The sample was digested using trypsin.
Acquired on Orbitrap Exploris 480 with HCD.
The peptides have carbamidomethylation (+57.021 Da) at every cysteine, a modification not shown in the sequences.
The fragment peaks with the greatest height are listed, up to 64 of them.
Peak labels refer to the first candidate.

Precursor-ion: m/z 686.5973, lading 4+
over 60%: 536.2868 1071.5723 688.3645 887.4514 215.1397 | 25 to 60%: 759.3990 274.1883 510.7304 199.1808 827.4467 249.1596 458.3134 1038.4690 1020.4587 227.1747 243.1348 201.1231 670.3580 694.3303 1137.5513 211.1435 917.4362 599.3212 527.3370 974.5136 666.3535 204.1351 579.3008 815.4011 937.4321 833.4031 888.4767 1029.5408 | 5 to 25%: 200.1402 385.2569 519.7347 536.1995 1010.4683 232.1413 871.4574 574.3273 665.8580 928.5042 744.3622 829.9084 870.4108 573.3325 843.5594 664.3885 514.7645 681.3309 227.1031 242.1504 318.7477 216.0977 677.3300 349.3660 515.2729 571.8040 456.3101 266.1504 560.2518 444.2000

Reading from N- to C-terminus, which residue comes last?
Arginine (R).

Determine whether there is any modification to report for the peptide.
No, none.

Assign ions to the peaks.
536.2868 is y9++ | 1071.5723 is y9 | 510.7304 is b9-H2O++ | 827.4467 is y7 | 1038.4690 is b9 | 1020.4587 is b9-H2O | 694.3303 is b6 | 1137.5513 is b10 | 527.3370 is y5 | 974.5136 is y8 | 666.3535 is y12++ isotope | 579.3008 is b5 | 937.4321 is b8 | 385.2569 is y3 | 519.7347 is b9++ | 1010.4683 is a9 | 665.8580 is y12++ | 664.3885 is y6 | 571.8040 is y10++

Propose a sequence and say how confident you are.
RAFGFDENTVYLSTAPFYHAAPLR
Probability correct: 0.99

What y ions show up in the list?
y3, y5, y6, y7, y8, y9, y10 and y12.

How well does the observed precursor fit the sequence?
m/z calculated: 686.5961. Resulting error: +1.7 ppm.

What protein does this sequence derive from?
Acyl-CoA ligase putative o-succinylbenzoate-CoA ligase (Rmet_5158, Q1LCV9), residues 199 to 222.

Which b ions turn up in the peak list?
b5, b6, b8, b9 and b10.